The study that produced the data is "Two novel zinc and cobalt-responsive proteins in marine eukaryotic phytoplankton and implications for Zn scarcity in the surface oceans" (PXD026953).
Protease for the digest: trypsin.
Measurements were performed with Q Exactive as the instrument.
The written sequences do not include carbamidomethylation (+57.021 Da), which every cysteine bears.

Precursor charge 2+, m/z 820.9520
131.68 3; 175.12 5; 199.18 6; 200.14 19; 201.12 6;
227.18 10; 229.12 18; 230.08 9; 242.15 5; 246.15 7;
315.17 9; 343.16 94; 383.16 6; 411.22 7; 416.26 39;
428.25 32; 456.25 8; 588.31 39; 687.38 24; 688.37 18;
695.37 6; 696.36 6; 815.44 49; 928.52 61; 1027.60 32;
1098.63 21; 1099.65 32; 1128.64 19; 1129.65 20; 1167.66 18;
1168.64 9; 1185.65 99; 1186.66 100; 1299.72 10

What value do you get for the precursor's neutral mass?
It comes to 1639.889 Da, via (m/z − 1.00728) × 2.

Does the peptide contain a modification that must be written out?
No.

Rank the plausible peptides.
{"IDNIGTVLQVGDGIAR": "99%"}

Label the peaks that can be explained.
1186.66 y(12) 13C
1185.65 y(12)
343.16 b(3)
928.52 y(9)
815.44 y(8)
416.26 y(4)
588.31 y(6)
428.25 a(4)
1027.60 y(10)
687.38 y(7)
1129.65 y(11) 13C
1128.64 y(11)
1167.66 y(12)-H2O
229.12 b(2)
230.08 int DN
315.17 a(3)
1168.64 y(12)-NH3
456.25 b(4)
246.15 y(2)
696.36 b(7)-NH3
695.37 b(7)-H2O
201.12 a(2)
175.12 y(1)
242.15 int LQ

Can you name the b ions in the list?
b2, b3 and b4.

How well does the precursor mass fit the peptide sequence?
That is an error of +0.1 ppm, since the calculated m/z is 820.9519.

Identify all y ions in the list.
y1, y2, y4, y6, y7, y8, y9, y10, y11 and y12.

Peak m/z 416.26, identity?
The peak at m/z 416.26 comes from y(4), that is, the last 4 residues (GIAR), charge 1+.